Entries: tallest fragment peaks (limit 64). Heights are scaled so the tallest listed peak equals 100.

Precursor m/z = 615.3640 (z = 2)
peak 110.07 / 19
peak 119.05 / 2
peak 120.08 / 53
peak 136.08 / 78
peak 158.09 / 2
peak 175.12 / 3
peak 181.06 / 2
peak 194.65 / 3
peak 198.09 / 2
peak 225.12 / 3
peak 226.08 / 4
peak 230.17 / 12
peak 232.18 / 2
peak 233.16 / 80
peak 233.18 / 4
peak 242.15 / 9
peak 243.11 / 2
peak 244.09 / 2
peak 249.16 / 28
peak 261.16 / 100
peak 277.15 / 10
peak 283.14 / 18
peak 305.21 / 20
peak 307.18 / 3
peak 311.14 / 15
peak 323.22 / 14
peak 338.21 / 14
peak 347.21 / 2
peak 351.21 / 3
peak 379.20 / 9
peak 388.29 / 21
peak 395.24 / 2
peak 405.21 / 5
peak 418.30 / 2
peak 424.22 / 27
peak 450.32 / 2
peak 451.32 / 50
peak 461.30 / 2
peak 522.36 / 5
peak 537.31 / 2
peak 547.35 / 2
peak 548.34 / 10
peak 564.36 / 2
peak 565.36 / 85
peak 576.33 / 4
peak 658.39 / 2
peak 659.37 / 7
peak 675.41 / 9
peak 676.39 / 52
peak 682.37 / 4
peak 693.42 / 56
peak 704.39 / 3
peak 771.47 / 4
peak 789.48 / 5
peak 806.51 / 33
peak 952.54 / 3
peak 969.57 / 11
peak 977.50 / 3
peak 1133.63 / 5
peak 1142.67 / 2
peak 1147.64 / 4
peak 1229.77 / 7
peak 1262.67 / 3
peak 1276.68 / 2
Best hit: IFYLQNK(tmtpro) (0.98)
Modifications: a TMTpro tag on K7; Precursor mass error: -0.5 ppm; Share of listed intensity explained: 81%; Bonds covered: 5 of 6; From protein: Urea transporter 1 (Slc14a1, P97689); Position in protein: 370-376; Stretches of unproven order: I1-F2
What each peak is: 120.08 -> Imm-F; 136.08 -> Imm-Y; 233.16 -> a2; 242.15 -> internal LQ; 243.11 -> internal QN; 249.16 -> internal YL-CO; 261.16 -> b2; 277.15 -> internal YL; 283.14 -> internal FY-CO; 305.21 -> tag ion; 311.14 -> internal FY; 395.24 -> y4-NH3^2; 405.21 -> internal YLQ; 424.22 -> b3; 451.32 -> y1; 537.31 -> b4; 547.35 -> y2-H2O; 548.34 -> y2-NH3; 565.36 -> y2; 675.41 -> y3-H2O; 676.39 -> y3-NH3; 693.42 -> y3; 789.48 -> y4-NH3; 806.51 -> y4; 952.54 -> y5-NH3; 969.57 -> y5

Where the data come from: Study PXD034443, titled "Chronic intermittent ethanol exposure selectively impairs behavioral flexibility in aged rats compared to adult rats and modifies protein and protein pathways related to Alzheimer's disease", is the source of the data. The sample was sourced from Rattus norvegicus. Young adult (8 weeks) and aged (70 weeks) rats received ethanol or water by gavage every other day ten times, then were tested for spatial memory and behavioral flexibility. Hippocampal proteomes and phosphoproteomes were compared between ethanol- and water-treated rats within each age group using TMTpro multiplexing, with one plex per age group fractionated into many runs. Sample conditions: material: hippocampus; time: young adult (8 weeks old at start); tmt mix: ethanol gavage and water gavage rats; fraction: 16. Cleavage enzyme: trypsin. For these measurements the instrument was Q Exactive HF.